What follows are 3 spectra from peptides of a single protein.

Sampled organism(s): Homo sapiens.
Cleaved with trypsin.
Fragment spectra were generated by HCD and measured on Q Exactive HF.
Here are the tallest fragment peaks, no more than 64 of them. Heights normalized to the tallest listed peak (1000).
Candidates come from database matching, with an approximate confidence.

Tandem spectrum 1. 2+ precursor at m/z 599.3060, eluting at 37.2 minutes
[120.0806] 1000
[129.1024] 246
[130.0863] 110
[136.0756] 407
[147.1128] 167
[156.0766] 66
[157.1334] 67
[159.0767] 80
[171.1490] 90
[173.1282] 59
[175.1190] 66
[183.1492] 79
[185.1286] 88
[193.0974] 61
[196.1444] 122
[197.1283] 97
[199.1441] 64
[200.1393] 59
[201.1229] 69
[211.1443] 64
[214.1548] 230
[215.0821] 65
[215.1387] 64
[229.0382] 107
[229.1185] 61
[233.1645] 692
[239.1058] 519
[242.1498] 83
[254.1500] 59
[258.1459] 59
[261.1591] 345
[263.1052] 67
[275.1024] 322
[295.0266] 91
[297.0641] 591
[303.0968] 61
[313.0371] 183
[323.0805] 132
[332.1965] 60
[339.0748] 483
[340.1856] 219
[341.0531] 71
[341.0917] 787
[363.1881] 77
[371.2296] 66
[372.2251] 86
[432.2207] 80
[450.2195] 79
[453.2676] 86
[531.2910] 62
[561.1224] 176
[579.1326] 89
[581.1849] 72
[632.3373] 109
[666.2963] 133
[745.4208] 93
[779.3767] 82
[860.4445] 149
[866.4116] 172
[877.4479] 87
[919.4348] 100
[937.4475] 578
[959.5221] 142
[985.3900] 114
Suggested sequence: FLASLTDSSEK
Estimated confidence: near certain, 99%
Also possible: nothing close
Peak annotations: 147.1128 [y1] | 363.1881 [y3] | 450.2195 [y4] | 666.2963 [y6] | 779.3767 [y7] | 866.4116 [y8] | 937.4475 [y9] | 261.1591 [b2] | 332.1965 [b3] | 129.1024 [y1-H2O] | 130.0863 [y1-NH3] | 258.1459 [y2-H2O] | 919.4348 [y9-H2O] | 233.1645 [a2] | 120.0806 [imm. F]

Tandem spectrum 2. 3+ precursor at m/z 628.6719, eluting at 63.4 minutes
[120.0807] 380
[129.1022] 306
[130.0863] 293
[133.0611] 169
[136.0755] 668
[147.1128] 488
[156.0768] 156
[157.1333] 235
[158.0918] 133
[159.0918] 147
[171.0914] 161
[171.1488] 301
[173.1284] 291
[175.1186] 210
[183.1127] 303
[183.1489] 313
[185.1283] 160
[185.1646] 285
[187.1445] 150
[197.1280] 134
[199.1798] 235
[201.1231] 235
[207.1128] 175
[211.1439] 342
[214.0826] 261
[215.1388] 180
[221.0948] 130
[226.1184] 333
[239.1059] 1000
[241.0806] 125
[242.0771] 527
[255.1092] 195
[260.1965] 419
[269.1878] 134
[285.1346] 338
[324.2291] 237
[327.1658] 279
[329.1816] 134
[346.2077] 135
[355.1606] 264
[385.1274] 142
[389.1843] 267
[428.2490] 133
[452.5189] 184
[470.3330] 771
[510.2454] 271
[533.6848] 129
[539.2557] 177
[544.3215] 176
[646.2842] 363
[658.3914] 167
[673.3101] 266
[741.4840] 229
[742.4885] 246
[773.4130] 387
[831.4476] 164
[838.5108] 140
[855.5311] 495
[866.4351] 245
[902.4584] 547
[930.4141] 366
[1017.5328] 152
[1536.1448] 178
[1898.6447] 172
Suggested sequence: FHPQYQEVNGTLPLIK
Estimated confidence: near certain, 99%
Also possible: nothing close
Peak annotations: 147.1128 [y1] | 260.1965 [y2] | 187.1445 [y3^2] | 470.3330 [y4] | 741.4840 [y7] | 855.5311 [y8] | 285.1346 [b2] | 510.2454 [b4] | 673.3101 [b5] | 930.4141 [b7] | 129.1022 [y1-H2O] | 130.0863 [y1-NH3] | 838.5108 [y8-NH3] | 324.2291 [LPL internal] | 389.1843 [PQY internal] | 646.2842 [PQYQE internal] | 120.0807 [imm. F] | 136.0755 [imm. Y]

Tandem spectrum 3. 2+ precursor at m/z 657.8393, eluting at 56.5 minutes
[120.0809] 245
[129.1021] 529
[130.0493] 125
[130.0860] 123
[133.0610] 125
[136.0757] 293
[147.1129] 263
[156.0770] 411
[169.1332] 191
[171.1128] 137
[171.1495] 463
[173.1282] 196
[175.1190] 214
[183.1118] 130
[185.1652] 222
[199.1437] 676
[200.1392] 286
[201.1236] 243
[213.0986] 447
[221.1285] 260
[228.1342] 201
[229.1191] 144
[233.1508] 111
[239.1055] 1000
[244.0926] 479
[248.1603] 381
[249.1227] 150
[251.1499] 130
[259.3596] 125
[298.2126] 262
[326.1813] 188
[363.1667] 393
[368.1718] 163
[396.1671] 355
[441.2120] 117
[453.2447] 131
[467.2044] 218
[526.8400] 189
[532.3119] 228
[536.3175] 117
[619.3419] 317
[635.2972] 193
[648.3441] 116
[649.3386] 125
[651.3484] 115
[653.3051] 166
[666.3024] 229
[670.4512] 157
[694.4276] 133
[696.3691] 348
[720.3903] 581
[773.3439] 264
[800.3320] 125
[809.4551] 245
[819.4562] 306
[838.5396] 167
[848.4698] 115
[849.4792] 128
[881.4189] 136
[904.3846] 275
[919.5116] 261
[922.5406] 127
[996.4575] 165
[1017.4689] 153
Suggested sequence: [Gln->pyro-Glu]-QFHASVIDSVTK
Estimated confidence: near certain, 99%
Also possible: nothing close
Peak annotations: 147.1129 [y1] | 248.1603 [y2] | 848.4698 [y8] | 919.5116 [y9] | 396.1671 [b3] | 467.2044 [b4] | 653.3051 [b6] | 881.4189 [b8] | 441.2120 [b8^2] | 129.1021 [y1-H2O] | 130.0860 [y1-NH3] | 635.2972 [b6-H2O] | 368.1718 [a3] | 120.0809 [imm. F]

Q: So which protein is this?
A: Sacsin (SACS, Q9NZJ4).